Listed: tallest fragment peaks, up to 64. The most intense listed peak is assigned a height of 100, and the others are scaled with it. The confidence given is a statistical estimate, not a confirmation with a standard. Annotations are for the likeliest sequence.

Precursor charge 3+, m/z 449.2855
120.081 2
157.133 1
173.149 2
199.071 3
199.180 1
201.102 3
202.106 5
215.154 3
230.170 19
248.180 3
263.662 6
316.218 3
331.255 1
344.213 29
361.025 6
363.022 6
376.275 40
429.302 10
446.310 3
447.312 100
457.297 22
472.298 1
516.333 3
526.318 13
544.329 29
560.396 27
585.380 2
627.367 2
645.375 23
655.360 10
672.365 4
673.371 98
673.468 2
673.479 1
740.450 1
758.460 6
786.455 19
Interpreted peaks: {"376.275": "y1 +K(tmt)", "447.312": "y2 +A", "560.396": "y3 +I", "673.479": "y4 +I", "344.213": "b1 +(tmt)-N", "457.297": "b2 +I", "544.329": "b3 +S", "673.371": "b4 +E", "786.455": "b5 +I", "526.318": "b3-18", "655.360": "b4-18", "316.218": "a1", "429.302": "a2", "516.333": "a3", "645.375": "a4", "758.460": "a5", "230.170": "cleaved tag"}
Putative peptide: (tmt)-NISEIIAK(tmt) - 99%
Theoretical neutral mass: 1344.8382 Da; Intensity explained: 89%; Species: Homo sapiens; Neutral mass: 1344.835 Da

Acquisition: Sample organism: Homo sapiens. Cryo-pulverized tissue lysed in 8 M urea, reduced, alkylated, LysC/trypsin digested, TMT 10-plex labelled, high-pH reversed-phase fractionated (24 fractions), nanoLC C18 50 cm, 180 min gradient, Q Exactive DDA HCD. Sample details: material: lung tissue; clinical group: never-smoker lung adenocarcinoma without EGFR or ALK alteration; extract: tryptic peptides, high-pH reversed-phase fraction, global proteome; fraction: 15. The proteins underwent trypsin digestion. Acquired on Q Exactive with HCD.